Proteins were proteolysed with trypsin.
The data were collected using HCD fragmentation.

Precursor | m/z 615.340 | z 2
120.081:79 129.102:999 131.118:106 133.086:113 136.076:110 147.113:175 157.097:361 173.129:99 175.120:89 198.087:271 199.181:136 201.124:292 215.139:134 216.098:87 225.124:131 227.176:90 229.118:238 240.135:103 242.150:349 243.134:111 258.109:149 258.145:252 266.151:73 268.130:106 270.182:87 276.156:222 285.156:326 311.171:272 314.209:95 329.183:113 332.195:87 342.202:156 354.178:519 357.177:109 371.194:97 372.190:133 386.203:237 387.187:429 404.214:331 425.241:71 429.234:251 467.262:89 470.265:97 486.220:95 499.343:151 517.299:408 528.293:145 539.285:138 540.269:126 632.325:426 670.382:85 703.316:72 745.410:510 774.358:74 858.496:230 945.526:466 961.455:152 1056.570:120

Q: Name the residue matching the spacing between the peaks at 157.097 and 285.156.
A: The residue matching the gap of 128.059 is glutamine (Q), residue mass 128.059.

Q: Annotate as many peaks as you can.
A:
| m/z | ion |
|---|---|
| 147.113 | y(1) |
| 276.156 | y(2) |
| 404.214 | y(3) |
| 517.299 | y(4) |
| 632.325 | y(5) |
| 745.410 | y(6) |
| 858.496 | y(7) |
| 945.526 | y(8) |
| 157.097 | b(1) |
| 285.156 | b(2) |
| 372.190 | b(3) |
| 258.145 | y(2)-H2O |
| 386.203 | y(3)-H2O |
| 387.187 | y(3)-NH3 |
| 528.293 | y(9)-H2O 2+ |
| 268.130 | b(2)-NH3 |
| 354.178 | b(3)-H2O |
| 467.262 | b(4)-H2O |
| 129.102 | a(1) |
| 173.129 | SL-CO internal |
| 198.087 | QS-H2O internal |
| 199.181 | LL-CO internal |
| 201.124 | SL internal |
| 216.098 | QS internal |
| 227.176 | LL internal |
| 229.118 | LD internal |
| 242.150 | IQ internal |
| 258.109 | QE internal |
| 311.171 | QSL-H2O internal |
| 314.209 | SLL internal |
| 329.183 | QSL internal |
| 342.202 | LLD internal |
| 357.177 | DIQ internal |
| 371.194 | IQE internal |
| 429.234 | SLLD internal |
| 470.265 | LDIQ internal |
| 486.220 | DIQE internal |

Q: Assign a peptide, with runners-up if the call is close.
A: (carb)-IQSLLDIQEK (high, 99%)

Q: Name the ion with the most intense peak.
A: m/z 129.102 corresponds to a(1), i.e. the first residue (I), charge 1+, minus CO.